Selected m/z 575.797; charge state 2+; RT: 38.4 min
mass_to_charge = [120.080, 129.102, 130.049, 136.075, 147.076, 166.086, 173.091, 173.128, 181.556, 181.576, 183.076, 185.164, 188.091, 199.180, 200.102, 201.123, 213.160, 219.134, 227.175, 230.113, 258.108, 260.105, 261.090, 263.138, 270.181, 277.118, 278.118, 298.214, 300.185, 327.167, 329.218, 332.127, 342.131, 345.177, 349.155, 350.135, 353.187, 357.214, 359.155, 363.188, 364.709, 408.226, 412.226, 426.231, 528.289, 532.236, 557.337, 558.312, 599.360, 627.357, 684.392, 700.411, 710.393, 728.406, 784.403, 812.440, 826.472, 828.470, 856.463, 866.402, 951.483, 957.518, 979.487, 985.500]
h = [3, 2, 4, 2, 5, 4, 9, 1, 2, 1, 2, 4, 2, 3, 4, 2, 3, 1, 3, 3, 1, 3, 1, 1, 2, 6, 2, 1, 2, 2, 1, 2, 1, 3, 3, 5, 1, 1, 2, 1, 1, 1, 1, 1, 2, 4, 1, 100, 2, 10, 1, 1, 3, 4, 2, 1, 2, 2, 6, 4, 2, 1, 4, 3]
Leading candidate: SVRNAVTQEF, near certain
Explained intensity: 18%
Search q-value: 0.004
Taxon: Homo sapiens
Measured neutral mass: 1149.579 Da
Residues the ladder does not order: S1-A5
Peak annotations:
627.357 → b6
856.463 → b8
277.118 → y2-H2O
166.086 → y1
728.406 → b7
985.500 → b9
120.080 → imm(F)
710.393 → b7-H2O
599.360 → a6
528.289 → b5
828.470 → a8
700.411 → a7
364.709 → b7 2+

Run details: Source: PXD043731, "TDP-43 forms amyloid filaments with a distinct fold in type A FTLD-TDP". The sample was prepared from Homo sapiens. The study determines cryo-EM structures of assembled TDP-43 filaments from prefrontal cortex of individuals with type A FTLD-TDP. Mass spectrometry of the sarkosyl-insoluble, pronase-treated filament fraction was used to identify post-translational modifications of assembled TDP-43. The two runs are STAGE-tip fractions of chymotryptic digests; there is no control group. Proteins were subjected to digestion with chymotrypsin. How were the spectra acquired? On Orbitrap Eclipse, using HCD.